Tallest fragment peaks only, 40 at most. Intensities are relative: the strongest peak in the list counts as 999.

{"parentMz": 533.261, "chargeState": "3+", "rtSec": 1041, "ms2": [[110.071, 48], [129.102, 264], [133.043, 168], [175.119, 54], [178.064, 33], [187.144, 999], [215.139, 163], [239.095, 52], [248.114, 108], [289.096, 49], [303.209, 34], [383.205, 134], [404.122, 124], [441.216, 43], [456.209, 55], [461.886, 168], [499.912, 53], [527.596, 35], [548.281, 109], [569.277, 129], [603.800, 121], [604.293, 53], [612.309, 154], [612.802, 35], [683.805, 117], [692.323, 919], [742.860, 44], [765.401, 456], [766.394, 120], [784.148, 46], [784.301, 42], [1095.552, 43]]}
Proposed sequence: TLC(+57.02)QDSKPVQHER [99%]
PTMs: carbamidomethylation on C3
Monoisotopic mass: 1596.7678 Da
Matched intensity: 80%
Bond coverage: 7 of 12
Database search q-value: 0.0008
Source protein: Zinc finger protein 30 (ZNF30, P17039)
Residues: 128-140
Organism: Homo sapiens
What each peak is: y1 at 175.119, y3 at 441.216, y4 at 569.277, y6 at 765.401, y6^2 at 383.205, y9 at 1095.552, y9^2 at 548.281, y10^2 at 612.309, y11^2 at 692.323, y11^3 at 461.886, b2 at 215.139, y10-NH3^2 at 603.800, y11-NH3^2 at 683.805, a2 at 187.144, internal C(+57.02)Q at 289.096, internal C(+57.02)QD at 404.122, imm H at 110.071, imm C(cam) at 133.043

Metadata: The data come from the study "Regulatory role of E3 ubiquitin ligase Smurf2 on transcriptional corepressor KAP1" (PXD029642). Organism of origin: Homo sapiens. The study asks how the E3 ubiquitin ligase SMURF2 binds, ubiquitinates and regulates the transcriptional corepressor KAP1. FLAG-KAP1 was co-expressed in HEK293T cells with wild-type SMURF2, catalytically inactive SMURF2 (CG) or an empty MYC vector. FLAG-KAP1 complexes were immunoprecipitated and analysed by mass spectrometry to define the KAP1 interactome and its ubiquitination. Conditions of this sample: strain: HEK293T; material: cells; genotype: FLAG-KAP1 overexpression. Digest: trypsin. Acquisition: HCD on Q Exactive.